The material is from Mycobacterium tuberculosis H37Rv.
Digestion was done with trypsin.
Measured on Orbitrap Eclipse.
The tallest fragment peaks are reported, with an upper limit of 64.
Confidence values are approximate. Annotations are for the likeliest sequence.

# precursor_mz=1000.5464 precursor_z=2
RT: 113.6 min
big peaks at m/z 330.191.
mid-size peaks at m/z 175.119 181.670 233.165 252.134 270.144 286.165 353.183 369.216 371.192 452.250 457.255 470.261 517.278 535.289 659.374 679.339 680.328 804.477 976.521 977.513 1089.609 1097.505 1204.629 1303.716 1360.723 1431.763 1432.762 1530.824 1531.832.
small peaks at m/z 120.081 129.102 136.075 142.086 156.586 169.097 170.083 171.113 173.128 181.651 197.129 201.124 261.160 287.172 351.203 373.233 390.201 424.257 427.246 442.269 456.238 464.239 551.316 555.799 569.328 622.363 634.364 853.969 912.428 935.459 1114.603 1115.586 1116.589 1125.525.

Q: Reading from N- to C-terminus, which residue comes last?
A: Arginine, written R.

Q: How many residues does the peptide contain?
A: The peptide has 21 residues.

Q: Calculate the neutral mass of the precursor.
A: It comes to 1999.078 Da, via (m/z − 1.00728) × 2.

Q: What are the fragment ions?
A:
- y1, 175.119
- y6, 634.364
- y8, 804.477
- y10, 976.521
- y11, 1089.609
- y12, 1204.629
- y14, 1360.723
- y15, 1431.763
- y16, 1530.824
- b3, 270.144
- b4, 371.192
- b5, 470.261
- b6, 569.328
- b3-18, 252.134
- b4-18, 353.183
- b5-18, 452.250
- b6-18, 551.316
- a2, 171.113
- a5, 442.269
- int PATV, 369.216
- imm(F), 120.081
- y15 isotope, 1432.762
- y16 isotope, 1531.832

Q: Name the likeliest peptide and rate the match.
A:
  TPATVVAGVDLGDAVFAAAVR: very strong